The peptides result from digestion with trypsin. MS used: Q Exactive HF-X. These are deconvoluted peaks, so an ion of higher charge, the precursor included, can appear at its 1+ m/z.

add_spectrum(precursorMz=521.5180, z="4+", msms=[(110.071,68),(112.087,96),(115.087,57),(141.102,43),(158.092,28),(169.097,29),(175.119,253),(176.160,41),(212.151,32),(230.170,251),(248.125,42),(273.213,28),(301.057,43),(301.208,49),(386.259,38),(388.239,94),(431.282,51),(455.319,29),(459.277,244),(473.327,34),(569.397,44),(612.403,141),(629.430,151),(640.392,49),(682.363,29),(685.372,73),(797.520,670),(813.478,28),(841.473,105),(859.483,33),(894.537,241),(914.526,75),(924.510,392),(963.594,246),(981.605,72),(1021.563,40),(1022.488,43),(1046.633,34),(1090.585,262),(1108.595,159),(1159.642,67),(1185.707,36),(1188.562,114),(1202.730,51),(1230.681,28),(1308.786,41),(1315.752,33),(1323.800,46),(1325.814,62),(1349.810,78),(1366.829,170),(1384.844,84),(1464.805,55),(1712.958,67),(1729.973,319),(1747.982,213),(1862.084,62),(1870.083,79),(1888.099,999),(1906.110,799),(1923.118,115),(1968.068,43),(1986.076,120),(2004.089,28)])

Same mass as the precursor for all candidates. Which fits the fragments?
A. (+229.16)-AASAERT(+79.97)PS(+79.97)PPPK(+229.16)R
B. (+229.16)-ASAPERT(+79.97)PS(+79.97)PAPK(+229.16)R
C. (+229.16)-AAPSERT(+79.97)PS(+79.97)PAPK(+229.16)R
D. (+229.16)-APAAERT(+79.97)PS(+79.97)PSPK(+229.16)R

Option B.

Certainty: 0.99
Annotated peaks:
112.087 → R-NH3 immonium
158.092 → y1-NH3
175.119 → y1
230.170 → cleaved tag
273.213 → a1
301.208 → b1
388.239 → b2
431.282 → a3
459.277 → b3
612.403 → y3-NH3
629.430 → y3
685.372 → b5
797.520 → y5
813.478 → a6
841.473 → b6
924.510 → b7-H3PO4
963.594 → y7-H3PO4
1021.563 → b8-H3PO4
1022.488 → b7
1188.562 → b9-H3PO4